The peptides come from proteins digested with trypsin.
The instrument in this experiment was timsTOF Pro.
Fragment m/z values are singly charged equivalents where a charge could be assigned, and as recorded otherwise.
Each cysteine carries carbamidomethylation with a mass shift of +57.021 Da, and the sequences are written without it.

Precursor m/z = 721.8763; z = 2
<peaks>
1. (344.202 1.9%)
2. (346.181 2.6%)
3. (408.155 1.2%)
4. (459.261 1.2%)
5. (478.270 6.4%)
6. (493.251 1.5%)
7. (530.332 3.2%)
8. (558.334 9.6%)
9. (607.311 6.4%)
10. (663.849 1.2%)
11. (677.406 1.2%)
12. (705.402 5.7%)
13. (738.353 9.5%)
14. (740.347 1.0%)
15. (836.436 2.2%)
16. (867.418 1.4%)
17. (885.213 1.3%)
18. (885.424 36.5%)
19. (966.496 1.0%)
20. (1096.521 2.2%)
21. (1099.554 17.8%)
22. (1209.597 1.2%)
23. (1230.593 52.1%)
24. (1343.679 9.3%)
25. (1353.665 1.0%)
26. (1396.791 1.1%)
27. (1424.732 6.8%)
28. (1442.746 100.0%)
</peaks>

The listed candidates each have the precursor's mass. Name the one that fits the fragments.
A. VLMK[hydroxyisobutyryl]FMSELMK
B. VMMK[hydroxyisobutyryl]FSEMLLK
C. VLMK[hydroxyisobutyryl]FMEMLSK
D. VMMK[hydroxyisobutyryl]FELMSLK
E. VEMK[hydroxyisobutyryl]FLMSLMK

C, that is, VLMK[hydroxyisobutyryl]FMEMLSK. The number of matched b and y ions is 10 for A, 1 for B, 13 for C, 3 for D and 2 for E.

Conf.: 0.90
Peaks accounted for: {"478.27": "y4", "607.31": "y5", "738.35": "y6", "885.42": "y7", "1099.55": "y8", "1230.59": "y9", "1343.68": "y10", "344.20": "b3", "558.33": "b4", "705.40": "b5", "836.44": "b6", "1096.52": "b8", "1209.60": "b9", "867.42": "y7-H2O", "677.41": "a5", "1442.75": "parent", "346.18": "int. MK[hydroxyisobutyryl]", "459.26": "int. LMK[hydroxyisobutyryl]", "493.25": "int. MK[hydroxyisobutyryl]F"}